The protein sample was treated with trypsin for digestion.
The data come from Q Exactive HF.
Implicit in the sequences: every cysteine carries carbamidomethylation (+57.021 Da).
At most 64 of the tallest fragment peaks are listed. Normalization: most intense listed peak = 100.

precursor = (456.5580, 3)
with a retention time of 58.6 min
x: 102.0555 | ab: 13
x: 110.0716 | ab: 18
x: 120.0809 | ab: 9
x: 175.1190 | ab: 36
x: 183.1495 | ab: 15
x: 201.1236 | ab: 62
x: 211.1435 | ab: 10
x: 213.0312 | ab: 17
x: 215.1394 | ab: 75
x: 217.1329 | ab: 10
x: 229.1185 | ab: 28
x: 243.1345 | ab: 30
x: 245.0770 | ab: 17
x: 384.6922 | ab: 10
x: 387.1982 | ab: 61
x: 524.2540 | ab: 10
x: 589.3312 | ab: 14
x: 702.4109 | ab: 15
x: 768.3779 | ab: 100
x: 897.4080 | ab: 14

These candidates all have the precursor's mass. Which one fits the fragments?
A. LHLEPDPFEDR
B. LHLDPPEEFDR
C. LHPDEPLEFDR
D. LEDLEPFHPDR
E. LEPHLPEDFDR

Answer: D

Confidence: 99%
Fragment assignments: Imm-E at 102.0555; Imm-H at 110.0716; Imm-F at 120.0809; y1 at 175.1190; int(DL-CO) at 201.1236; a2 at 215.1394; int(DL) at 229.1185; b2 at 243.1345; int(ED) at 245.0770; y6(2+) at 384.6922; y3 at 387.1982; y4 at 524.2540; y6 at 768.3779